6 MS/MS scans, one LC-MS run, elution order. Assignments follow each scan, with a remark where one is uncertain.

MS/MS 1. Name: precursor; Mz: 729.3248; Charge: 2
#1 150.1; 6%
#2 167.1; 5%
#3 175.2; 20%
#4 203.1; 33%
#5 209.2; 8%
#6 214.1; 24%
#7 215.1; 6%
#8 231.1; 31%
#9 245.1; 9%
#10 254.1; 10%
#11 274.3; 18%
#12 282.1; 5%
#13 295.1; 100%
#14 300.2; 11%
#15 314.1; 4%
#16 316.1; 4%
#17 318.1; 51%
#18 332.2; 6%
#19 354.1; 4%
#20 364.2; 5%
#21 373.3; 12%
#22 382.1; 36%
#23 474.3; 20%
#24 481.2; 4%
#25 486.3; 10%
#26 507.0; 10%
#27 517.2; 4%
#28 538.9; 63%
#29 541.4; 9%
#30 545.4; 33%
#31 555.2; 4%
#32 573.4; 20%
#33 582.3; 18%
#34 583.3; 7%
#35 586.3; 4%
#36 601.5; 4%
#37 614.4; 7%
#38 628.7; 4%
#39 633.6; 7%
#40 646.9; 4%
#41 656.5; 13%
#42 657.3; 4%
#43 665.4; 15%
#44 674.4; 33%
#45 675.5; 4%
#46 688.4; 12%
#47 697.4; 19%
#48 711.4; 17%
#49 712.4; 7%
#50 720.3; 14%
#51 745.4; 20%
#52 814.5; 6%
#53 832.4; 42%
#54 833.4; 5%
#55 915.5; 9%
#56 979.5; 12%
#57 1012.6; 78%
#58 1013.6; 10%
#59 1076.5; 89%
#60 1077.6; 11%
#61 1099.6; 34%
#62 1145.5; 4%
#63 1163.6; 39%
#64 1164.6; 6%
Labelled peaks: y1 (175.2) | y2 (274.3) | b2 (295.1) | a3 (354.1) | y3 (373.3) | b3 (382.1) | y4 (474.3) | y9-H2O 2+ (481.2) | y10 2+ (538.9) | y5 (545.4) | y11-H2O 2+ (573.4) | y11 2+ (582.3) | y6 (674.4) | y6 isotope (675.5) | p-H2O 2+ (720.3) | y7 (745.4) | y8-H2O (814.5) | y8 (832.4) | y8 isotope (833.4) | y9 (979.5) | y10 (1076.5) | y10 isotope (1077.6) | y11-H2O (1145.5) | y11 (1163.6) | y11 isotope (1164.6)
ID: MM(diox)SPM(ox)SAEATVVR
Confidence in the match: medium, 65%
Alternatives: M(diox)MSPM(ox)SAEATVVR [very low, 25%]

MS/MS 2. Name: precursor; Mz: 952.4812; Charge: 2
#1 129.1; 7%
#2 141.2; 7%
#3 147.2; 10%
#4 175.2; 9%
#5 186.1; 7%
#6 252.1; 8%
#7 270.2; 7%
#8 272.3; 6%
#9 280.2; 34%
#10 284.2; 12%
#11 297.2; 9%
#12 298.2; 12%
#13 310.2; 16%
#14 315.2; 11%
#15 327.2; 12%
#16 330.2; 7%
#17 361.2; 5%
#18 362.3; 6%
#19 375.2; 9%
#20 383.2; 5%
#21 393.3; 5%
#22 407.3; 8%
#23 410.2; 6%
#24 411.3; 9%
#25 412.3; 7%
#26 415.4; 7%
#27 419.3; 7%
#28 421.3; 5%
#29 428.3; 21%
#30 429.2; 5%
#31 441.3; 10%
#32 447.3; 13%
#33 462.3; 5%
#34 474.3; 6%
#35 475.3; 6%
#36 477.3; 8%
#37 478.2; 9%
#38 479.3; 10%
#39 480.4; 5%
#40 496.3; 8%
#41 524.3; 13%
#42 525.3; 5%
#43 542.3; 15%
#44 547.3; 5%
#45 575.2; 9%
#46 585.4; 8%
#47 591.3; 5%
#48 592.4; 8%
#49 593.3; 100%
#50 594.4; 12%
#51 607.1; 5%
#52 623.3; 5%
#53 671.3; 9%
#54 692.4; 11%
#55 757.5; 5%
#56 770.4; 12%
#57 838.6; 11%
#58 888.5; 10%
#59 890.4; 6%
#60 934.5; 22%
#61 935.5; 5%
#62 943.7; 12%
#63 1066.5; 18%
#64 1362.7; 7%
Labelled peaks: y1-H2O (129.1) | y1 (147.2) | b2-H2O (297.2) | b2-NH3 (298.2) | y2 (310.2) | b2 (315.2) | b3-H2O (410.2) | b3-NH3 (411.3) | y3-H2O (421.3) | b3 (428.3) | b3 isotope (429.2) | y4-NH3 (479.3) | y4 (496.3) | b4-H2O (524.3) | b4 (542.3) | y5-H2O (575.2) | y5 (593.3) | y5 isotope (594.4) | y6 or b6-H2O (692.4) | b8 (838.6) | b9 (935.5) | p-H2O 2+ (943.7) | y9 (1066.5) | y13 (1362.7)
ID: EK(cam)INPAGAPNYVPGEYK
Confidence in the match: medium, 65%
Alternatives: (cam)-EKINPAGAPNYVPGEYK [very low, 10%]; something else [very low, 25%]

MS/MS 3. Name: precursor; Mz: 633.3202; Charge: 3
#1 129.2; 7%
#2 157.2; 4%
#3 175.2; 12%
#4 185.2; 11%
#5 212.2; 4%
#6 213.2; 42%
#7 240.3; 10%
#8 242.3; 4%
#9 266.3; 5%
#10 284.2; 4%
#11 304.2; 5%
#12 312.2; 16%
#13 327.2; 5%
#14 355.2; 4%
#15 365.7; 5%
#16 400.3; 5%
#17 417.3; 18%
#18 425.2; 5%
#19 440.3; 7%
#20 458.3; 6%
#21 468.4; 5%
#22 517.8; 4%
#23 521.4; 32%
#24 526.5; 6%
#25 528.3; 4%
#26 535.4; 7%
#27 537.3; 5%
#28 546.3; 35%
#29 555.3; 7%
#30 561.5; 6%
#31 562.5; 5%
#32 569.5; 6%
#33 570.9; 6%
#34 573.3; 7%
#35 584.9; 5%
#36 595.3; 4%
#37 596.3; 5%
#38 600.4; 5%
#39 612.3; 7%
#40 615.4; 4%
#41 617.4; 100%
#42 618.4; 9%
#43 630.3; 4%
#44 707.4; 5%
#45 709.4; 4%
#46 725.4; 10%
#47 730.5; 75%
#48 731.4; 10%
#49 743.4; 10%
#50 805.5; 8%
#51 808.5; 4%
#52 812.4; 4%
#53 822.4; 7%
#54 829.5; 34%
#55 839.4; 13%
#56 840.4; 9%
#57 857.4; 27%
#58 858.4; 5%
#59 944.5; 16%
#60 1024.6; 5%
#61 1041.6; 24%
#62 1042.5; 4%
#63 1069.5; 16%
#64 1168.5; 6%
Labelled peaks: y1-H2O (157.2) | y1 (175.2) | b3-H2O 2+ (185.2) | b2-H2O (240.3) | y2 (304.2) | y3-NH3 (400.3) | y3 (417.3) | b4-H2O (440.3) | b4 (458.3) | y9 2+ (521.4) | y4-H2O (528.3) | b10 2+ (535.4) | y4 (546.3) | b5-H2O (555.3) | b5 (573.3) | y5-NH3 (600.4) | b6-H2O (612.3) | y5 (617.4) | y5 isotope (618.4) | b6 (630.3) | b7-H2O (725.4) | y6 (730.5) | y6 isotope (731.4) | b7 (743.4) | y7 (829.5) | b8-H2O (839.4) | b8-H2O isotope (840.4) | b8 (857.4) | b8 isotope (858.4) | y8 (944.5) | y9-NH3 (1024.6) | y9 (1041.6) | y9 isotope (1042.5) | b10 (1069.5) | b11 (1168.5)
ID: EKEAN(deam)GLNPDVLAEIER
Confidence in the match: high, 98%
Alternatives: none

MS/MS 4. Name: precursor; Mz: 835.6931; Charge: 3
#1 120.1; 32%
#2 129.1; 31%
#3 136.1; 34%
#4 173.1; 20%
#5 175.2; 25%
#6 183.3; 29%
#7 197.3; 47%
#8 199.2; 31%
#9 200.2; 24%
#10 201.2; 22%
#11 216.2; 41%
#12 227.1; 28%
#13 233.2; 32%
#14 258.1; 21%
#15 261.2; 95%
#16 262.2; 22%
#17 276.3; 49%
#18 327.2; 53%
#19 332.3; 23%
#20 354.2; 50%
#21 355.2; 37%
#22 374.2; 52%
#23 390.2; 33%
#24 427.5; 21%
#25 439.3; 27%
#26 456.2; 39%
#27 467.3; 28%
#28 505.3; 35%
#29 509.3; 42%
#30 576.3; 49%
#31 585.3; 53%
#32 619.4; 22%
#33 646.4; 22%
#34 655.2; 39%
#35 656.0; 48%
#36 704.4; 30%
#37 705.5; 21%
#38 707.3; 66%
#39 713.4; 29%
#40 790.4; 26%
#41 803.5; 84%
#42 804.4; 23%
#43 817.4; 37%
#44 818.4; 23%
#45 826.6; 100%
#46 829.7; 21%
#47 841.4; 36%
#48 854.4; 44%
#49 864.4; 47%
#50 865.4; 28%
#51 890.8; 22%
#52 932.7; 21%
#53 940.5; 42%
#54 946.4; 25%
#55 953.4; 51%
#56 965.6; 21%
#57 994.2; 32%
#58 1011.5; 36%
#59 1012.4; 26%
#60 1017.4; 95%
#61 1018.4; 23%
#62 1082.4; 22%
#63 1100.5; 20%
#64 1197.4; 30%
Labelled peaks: Imm-F (120.1) | Imm-Y (136.1) | y1 (175.2) | b2 (199.2) | b3 (327.2) | y4 (390.2) | b4-NH3 (439.3) | b4 (456.2) | y5 (505.3) | y9 2+ (509.3) | y6 (576.3) | b5 (585.3) | y7 (707.3) | b6 (713.4) | b14-H2O 2+ (817.4) | b14 2+ (826.6) | b7 (841.4) | y8 (854.4) | b8 (940.5) | b16 2+ (965.6) | y9 (1017.4) | y9 isotope (1018.4)
ID: (+26)-DGQEEQQVSFNSIYM(ox)MADSGAR
Confidence in the match: medium, 80%
Alternatives: something else [very low, 20%]

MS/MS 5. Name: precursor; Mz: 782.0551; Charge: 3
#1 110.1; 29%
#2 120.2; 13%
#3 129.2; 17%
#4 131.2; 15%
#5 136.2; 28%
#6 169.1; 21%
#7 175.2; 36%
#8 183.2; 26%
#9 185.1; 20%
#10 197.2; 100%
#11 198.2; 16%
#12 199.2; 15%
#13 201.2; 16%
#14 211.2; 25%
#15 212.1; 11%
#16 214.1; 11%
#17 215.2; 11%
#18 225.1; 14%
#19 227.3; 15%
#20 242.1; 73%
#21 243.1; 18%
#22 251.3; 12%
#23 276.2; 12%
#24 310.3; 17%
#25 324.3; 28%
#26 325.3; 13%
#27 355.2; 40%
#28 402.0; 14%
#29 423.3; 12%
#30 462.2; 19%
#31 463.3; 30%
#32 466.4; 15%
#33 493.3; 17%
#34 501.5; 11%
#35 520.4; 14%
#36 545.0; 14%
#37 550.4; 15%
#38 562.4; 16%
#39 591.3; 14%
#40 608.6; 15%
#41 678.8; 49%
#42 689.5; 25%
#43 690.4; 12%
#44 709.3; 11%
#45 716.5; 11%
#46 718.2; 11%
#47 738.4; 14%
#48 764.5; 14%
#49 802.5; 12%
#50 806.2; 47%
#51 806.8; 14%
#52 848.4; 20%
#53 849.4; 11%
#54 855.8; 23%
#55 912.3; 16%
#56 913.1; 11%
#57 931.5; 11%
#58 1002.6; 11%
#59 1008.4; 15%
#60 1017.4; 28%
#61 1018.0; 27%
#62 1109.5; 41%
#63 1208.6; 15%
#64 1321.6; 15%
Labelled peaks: Imm-H (110.1) | y1 (175.2) | b2 (251.3) | y2 (276.2) | b7 2+ (402.0) | y3 (462.2) | b8 2+ (466.4) | b4 (493.3) | a5 (562.4) | y4 (591.3) | b6 (689.5) | b6 isotope (690.4) | b7 (802.5) | y7 (848.4) | y7 isotope (849.4) | b8 (931.5) | b9 (1002.6) | y8 (1008.4) | y9 (1109.5)
ID: HLLEPVLEAMTTC(cam)GSLEWTR as its M+1 isotope
Confidence in the match: high, 99%
Alternatives: none

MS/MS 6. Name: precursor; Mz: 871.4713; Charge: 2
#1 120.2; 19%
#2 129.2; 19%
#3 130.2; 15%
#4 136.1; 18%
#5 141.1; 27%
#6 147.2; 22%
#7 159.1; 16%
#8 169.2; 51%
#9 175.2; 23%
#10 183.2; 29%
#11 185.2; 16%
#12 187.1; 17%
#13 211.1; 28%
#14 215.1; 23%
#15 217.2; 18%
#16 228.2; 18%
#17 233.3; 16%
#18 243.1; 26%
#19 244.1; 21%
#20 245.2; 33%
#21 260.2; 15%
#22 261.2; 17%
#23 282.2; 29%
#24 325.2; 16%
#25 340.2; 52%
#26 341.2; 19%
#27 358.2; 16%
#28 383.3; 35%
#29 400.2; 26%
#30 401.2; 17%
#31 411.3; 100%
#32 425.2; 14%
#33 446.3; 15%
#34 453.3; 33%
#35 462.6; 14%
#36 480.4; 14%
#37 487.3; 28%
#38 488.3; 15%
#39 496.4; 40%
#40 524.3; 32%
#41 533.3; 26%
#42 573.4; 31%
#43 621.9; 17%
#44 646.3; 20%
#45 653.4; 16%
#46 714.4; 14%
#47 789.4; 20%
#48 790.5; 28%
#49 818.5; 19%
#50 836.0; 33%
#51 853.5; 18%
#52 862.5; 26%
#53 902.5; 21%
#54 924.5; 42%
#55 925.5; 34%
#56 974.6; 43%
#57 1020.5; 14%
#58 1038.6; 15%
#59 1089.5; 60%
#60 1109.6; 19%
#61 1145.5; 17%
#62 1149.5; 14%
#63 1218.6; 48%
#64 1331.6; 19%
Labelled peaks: y1-H2O (129.2) | a2 (141.1) | y1 (147.2) | Imm-W (159.1) | b2 (169.2) | y2-NH3 (243.1) | y2 (260.2) | b3 (282.2) | a4 (383.3) | b4 (411.3) | y3 (446.3) | a5 (496.4) | b5 (524.3) | y4 (533.3) | y5 (646.3) | b6 (653.4) | y7 (818.5) | y15 2+ (836.0) | p-H2O 2+ (862.5) | b9 (924.5) | y9 (974.6) | y10 (1089.5) | y11 (1218.6) | y12 (1331.6)
ID: APLEIEN(deam)GVATLSWLK
Confidence in the match: high, 99%
Alternatives: none

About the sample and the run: The sample: organism: Salmonella enterica serovar Typhimurium; material: cells; medium: M9CA medium with glucose. Proteins were digested with trypsin. Instrument: Orbitrap Fusion Lumos. The fragment scans are low resolution (about ±0.5 m/z).